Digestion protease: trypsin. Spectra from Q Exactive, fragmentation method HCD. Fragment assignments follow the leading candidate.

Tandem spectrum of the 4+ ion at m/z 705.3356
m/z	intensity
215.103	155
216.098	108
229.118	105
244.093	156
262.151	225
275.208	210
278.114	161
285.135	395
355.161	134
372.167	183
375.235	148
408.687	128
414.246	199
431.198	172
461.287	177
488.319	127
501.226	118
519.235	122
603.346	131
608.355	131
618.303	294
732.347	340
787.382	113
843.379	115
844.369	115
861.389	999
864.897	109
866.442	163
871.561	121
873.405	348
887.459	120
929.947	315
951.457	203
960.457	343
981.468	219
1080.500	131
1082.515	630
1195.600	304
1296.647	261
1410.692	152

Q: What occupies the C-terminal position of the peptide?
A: K, that is, lysine.

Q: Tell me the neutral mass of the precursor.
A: 2817.313 Da, i.e. (m/z − 1.00728) × 4.

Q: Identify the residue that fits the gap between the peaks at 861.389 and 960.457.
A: Gap: 99.068 | Match: valine (V) | Residue mass: 99.068

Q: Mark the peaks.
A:
275.208 → y2 +KK
461.287 → y3 +W
608.355 → y4 +F
866.442 → y6 +EE
981.468 → y7 +D
1082.515 → y8 +T
1195.600 → y9 +L
1296.647 → y10 +T
1410.692 → y11 +N
787.382 → y12^2 +Y
873.405 → y14^2 +GD
929.947 → y15^2 +I
285.135 → b2 +FH
372.167 → b3 +S
519.235 → b4 +F
618.303 → b5 +V
732.347 → b6 +N
861.389 → b7 +E
431.198 → b7^2
960.457 → b8 +V
864.897 → y14-NH3^2
501.226 → b4-H2O
843.379 → b7-H2O
844.369 → b7-NH3
216.098 → int. NT
229.118 → int. EV
244.093 → int. NE
278.114 → int. YN

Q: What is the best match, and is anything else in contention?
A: FHSFVNEVIGDYNTLTDEEFWKK (90%)
Probable second peptide in the scan: DVGTIQAYWESNM(+15.99)DLISR (3+, m/z 705.34): b2 215.103, y2 262.151, y3 375.235, y4 488.319, y5 603.346, y8 951.457, y9 1080.500